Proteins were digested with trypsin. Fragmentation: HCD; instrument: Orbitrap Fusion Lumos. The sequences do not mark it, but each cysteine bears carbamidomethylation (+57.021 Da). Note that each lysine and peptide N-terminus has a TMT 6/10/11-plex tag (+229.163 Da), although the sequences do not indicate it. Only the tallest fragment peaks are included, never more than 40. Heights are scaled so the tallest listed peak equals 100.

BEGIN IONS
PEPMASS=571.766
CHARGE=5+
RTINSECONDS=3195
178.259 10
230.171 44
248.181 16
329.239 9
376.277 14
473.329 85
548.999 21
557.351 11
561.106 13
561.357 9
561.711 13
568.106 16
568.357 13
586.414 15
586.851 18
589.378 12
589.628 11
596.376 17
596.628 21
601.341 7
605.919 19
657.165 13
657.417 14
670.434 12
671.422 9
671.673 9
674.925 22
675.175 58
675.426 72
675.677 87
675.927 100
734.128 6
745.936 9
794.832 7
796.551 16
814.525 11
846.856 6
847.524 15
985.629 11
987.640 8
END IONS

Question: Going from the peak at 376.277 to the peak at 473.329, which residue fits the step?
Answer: Peak-to-peak difference 97.052; matches proline (P), residue mass 97.053.

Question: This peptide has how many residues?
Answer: Residues: 15.

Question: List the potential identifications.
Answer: LEEVKDKDGKPLLPK (confidence 0.99)

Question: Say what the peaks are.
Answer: 473.329: y2, 230.171: cleaved tag, 548.999: b8(3+), 605.919: y7(2+), 586.851: b6(2+), 796.551: y5, 586.414: y3, 376.277: y1, 561.711: y9(3+), 568.357: precursor-NH3(5+), 794.832: b13(3+), 601.341: b3

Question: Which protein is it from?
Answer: Calpastatin (Cast, A0A9J7FIS5), residues 565 to 579 (shared; other genes: 1).

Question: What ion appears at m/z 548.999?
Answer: m/z 548.999 represents b8(3+), namely the first 8 residues (LEEVKDKD), charge 3+.